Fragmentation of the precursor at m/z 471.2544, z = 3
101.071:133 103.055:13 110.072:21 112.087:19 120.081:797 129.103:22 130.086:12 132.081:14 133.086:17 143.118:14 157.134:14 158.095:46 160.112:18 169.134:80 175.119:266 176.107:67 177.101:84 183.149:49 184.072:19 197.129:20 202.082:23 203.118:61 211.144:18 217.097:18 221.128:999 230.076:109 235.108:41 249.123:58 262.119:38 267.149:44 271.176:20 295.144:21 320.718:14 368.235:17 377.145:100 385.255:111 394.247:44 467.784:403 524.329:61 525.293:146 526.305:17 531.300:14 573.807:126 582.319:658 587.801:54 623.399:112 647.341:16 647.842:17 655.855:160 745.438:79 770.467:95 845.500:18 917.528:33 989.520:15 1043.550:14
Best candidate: TFNDFFVRPLR (99%)
Mods: none; Chemical formula: C67H98N18O16; Precursor neutral mass: 1410.741 Da
Fragment ions: {"R-NH3 immonium": 112.09, "F immonium": 120.08, "y1-NH3": 158.10, "y1": 175.12, "internal PL-CO": 183.15, "internal ND-CO": 202.08, "internal PL": 211.14, "a2": 221.13, "internal ND": 230.08, "b2": 249.12, "internal FN": 262.12, "internal FF-CO": 267.15, "y2-NH3": 271.18, "internal FF": 295.14, "y5++": 320.72, "internal FND": 377.15, "y3": 385.26, "y6++": 394.25, "y7++": 467.78, "y4-NH3": 524.33, "y8++": 525.29, "y9-NH3++": 573.81, "y9++": 582.32, "y5-NH3": 623.40, "y10-NH3++": 647.34, "y10-NH3++ M+1": 647.84, "y10++": 655.86, "y6-NH3": 770.47, "y7-NH3": 917.53}

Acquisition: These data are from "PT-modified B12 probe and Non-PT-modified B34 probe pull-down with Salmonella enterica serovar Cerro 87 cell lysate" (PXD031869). The sample derives from Salmonella enterica subsp. enterica serovar Cerro. Pull-down of proteins from Salmonella enterica serovar Cerro 87 lysate using biotinylated DNA probes with or without phosphorothioate (PT) modification. The design compares proteins bound to the PT-modified probe (B12) with those bound to the non-PT probe (B34), which has the same sequence. Experimental condition: strain: Cerro 87; material: cell lysate pull-down; medium: LB; treatment: PT-modified DNA probe B12 pull-down. The protease used was trypsin. The instrument used was Q Exactive.